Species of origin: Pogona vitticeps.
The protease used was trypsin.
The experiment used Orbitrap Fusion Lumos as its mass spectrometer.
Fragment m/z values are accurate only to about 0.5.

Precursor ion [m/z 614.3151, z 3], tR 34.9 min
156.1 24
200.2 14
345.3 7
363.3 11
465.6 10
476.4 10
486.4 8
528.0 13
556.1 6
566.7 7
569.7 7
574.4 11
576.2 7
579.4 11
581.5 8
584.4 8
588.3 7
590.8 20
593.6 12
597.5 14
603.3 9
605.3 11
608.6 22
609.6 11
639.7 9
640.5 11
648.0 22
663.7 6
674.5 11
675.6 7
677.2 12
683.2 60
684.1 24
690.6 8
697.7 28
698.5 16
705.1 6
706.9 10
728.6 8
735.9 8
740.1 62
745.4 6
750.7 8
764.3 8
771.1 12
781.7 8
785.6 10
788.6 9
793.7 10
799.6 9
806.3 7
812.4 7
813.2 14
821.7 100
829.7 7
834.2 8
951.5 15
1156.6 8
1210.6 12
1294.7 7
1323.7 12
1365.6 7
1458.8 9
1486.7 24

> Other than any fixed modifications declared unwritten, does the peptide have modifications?
No, none.

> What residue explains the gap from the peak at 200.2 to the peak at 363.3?
Gap: 163.1 | Match: tyrosine (Y) | Residue mass: 163.1

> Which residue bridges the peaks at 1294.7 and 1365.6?
Here the gap is 70.9, a match for alanine (A) with its residue mass of 71.0.

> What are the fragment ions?
- 156.1: y(1)
- 200.2: b(2)
- 345.3: b(3)-H2O
- 363.3: b(3)
- 476.4: y(9)^2 or b(4)
- 588.3: y(11)-H2O^2
- 590.8: y(16)^3
- 597.5: y(11)^2
- 608.6: p-H2O^3
- 648.0: y(12)^2
- 674.5: y(13)-H2O^2
- 683.2: y(13)^2
- 698.5: y(7)
- 740.1: y(14)^2
- 745.4: b(7)-NH3
- 750.7: b(14)^2
- 812.4: y(15)-H2O^2
- 821.7: y(15)^2
- 951.5: y(9)
- 1294.7: y(12)
- 1365.6: y(13)

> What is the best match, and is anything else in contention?
- AKYLATNQPRPDSGSVH, probability 0.99

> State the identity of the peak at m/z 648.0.
The identity of the m/z 648.0 peak is y(12)^2: the last 12 residues (TNQPRPDSGSVH), charge 2+.

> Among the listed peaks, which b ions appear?
b2, b3 and b14.

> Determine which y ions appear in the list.
y1, y7, y9, y11, y12, y13, y14, y15 and y16.